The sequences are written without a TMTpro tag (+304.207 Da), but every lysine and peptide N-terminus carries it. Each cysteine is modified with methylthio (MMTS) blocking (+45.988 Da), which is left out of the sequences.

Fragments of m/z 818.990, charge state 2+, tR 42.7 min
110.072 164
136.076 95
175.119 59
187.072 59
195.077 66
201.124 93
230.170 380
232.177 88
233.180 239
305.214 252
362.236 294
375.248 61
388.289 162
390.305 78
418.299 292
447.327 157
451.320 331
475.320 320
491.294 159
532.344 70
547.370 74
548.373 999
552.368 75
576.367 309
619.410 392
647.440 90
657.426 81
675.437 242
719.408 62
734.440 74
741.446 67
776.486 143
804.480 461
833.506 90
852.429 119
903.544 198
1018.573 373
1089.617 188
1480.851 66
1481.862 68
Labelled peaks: 451.320 y_1, 548.373 y_2, 619.410 y_3, 734.440 y_4, 833.506 y_5, 362.236 b_1, 475.320 b_2, 576.367 b_3, 675.437 b_4, 804.480 b_5, 903.544 b_6, 1018.573 b_7, 1089.617 b_8, 657.426 b_4-H2O, 447.327 a_2, 647.440 a_4, 776.486 a_5, 187.072 int DA, 201.124 int TV, 305.214 whole tag
Plausible peptides:
- GLTVEVDAPK, probability 0.99
PTMs: only the fixed ones
Formula: C61[13C]14H127N13[15N]4O22
Theoretical neutral mass: 1635.9693 Da
Intensity explained: 68%
Bond coverage: 9 of 9

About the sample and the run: The sample originates from Homo sapiens. Recorded for this sample: strain: LNCaP; material: nuclear lysate. Proteolysis was carried out with trypsin. Tandem mass spectra were obtained on Orbitrap Exploris 480 by means of HCD fragmentation.